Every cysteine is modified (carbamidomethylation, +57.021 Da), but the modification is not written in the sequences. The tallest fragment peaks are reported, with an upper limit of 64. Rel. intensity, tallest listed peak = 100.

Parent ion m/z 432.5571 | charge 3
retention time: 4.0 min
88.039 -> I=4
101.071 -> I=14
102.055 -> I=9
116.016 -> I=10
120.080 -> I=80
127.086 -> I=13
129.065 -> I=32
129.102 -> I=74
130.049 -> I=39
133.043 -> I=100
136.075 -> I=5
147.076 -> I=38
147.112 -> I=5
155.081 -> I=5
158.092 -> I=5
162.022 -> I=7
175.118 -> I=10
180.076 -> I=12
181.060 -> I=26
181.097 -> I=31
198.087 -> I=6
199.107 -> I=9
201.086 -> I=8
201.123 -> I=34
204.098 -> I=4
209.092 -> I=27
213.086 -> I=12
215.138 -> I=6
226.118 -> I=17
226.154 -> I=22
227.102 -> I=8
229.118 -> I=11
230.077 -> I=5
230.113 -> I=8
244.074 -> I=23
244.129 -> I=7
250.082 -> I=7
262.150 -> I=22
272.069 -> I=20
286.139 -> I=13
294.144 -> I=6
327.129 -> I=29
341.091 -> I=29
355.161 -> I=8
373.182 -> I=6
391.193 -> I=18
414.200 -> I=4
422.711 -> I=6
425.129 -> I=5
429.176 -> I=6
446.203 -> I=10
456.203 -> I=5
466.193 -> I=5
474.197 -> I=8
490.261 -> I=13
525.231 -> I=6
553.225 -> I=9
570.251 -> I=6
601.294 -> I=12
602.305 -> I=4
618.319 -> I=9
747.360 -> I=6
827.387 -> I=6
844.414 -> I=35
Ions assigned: 175.12 -> y1, 262.15 -> y2, 391.19 -> y3, 490.26 -> y4, 618.32 -> y5, 747.36 -> y6, 844.41 -> y7, 422.71 -> y7²⁺, 227.10 -> b2, 158.09 -> y1-NH3, 373.18 -> y3-H2O, 601.29 -> y5-NH3, 827.39 -> y7-NH3, 414.20 -> y7-NH3²⁺, 209.09 -> b2-H2O, 102.06 -> a1, 199.11 -> a2, 101.07 -> immonium Q
Candidate sequences:
- EPPKPEQVESR [confident]
PTMs: none | Molecular formula: C55H90N16O20 | Matched intensity: 21% | Neutral mass: 1294.649 Da | Order not shown by the fragments: E1-P2, P3-K4

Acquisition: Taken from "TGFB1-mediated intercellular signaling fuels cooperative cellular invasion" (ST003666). The sample material stems from Homo sapiens. Experimental condition: material: conditioned medium; strain: follower subpopulation. Cleaved with trypsin. For these measurements the instrument was Thermo Orbitrap Fusion Lumos Tribrid and fragmentation was done by HCD.